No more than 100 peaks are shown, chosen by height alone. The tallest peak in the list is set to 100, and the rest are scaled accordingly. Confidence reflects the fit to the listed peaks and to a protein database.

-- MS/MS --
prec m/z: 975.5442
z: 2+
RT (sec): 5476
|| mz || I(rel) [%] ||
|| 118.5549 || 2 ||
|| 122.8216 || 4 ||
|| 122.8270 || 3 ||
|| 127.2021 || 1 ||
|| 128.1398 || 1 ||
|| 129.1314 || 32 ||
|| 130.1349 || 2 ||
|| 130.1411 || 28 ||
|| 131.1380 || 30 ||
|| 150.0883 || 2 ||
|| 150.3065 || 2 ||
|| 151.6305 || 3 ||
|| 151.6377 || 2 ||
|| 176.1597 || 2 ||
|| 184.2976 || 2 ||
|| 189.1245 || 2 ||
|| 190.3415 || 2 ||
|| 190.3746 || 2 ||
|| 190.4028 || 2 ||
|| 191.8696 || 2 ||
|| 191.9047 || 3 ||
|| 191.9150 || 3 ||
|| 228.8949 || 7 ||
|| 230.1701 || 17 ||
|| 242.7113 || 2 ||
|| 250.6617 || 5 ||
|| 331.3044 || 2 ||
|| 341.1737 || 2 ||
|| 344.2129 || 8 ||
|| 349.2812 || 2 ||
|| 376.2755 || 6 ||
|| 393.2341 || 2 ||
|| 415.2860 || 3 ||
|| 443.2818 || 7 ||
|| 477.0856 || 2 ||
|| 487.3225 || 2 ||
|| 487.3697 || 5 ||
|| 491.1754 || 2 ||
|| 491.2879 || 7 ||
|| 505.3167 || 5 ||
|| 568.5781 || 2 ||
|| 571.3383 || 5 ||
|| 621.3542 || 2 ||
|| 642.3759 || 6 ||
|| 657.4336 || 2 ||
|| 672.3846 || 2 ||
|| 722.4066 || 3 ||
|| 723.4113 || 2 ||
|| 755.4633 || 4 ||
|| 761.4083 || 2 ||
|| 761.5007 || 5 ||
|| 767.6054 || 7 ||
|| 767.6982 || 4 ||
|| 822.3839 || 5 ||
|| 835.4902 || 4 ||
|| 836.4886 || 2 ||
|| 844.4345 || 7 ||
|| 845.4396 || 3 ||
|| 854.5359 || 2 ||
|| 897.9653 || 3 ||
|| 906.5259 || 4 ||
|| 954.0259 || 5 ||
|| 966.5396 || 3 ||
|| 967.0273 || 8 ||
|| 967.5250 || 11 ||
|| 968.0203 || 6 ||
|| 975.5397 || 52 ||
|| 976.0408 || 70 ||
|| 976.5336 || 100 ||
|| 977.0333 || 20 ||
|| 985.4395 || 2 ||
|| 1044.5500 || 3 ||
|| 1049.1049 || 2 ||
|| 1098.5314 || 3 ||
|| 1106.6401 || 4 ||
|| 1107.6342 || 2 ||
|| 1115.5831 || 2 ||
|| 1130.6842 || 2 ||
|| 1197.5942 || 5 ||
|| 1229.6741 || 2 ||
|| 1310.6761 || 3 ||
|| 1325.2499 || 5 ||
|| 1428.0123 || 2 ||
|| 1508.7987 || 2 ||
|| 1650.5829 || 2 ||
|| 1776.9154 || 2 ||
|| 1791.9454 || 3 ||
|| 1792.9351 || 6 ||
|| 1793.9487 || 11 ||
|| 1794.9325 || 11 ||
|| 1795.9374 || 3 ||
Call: [+229.1629]-NVQTGDTVAITNMK[+229.1629]
Posterior probability: 99%
Calculated mass: 1949.0658 Da; Precursor error: +4.1 ppm; Backbone bonds with an ion: 10 of 13; Measured neutral mass: 1949.074 Da; Order not shown by the fragments: G5-D6, T7-V8, N12-M13
Fragment matches: 376.2755 is y1; 621.3542 is y3; 722.4066 is y4; 835.4902 is y5; 906.5259 is y6; 1106.6401 is y8; 344.2129 is b1; 443.2818 is b2; 571.3383 is b3; 672.3846 is b4; 844.4345 is b6; 1044.5500 is b8; 1115.5831 is b9; 415.2860 is a2; 966.5396 is precursor-H2O^2; 967.0273 is precursor-NH3^2; 975.5397 is precursor^2; 230.1701 is intact tag; 128.1398 is tag reporter; 129.1314 is tag reporter; 130.1349 is tag reporter; 130.1411 is tag reporter; 131.1380 is tag reporter; 723.4113 is y4+i; 836.4886 is y5+i; 845.4396 is b6+i; 967.5250 is precursor-NH3^2+i; 968.0203 is precursor-NH3^2+2i; 976.0408 is precursor^2+i; 1107.6342 is y8+i
Probably mixed in: [+229.1629]-YEGQDYLVLHEK[+229.1629], 2+, precursor 976.53. Ions: 505.3167 is y2; 642.3759 is y3; 755.4633 is y4; 822.3839 is b5; 985.4395 is b6; 1098.5314 is b7; 1197.5942 is b8; 1310.6761 is b9

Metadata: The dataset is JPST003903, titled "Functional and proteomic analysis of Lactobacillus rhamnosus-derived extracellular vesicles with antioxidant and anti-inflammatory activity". The sample was sourced from Lacticaseibacillus rhamnosus. Experimental condition: strain: BS-Pro-8 (KCTC 15876BP); material: bacterial vesicles (extracellular vesicles and cell-derived vesicles, pooled); method: TMT 6-plex, nano-LC C18, Orbitrap Exploris 480; tmt channels: extracellular vesicles and cell-derived vesicles. Enzyme: trypsin. For these spectra the fragmentation method was HCD.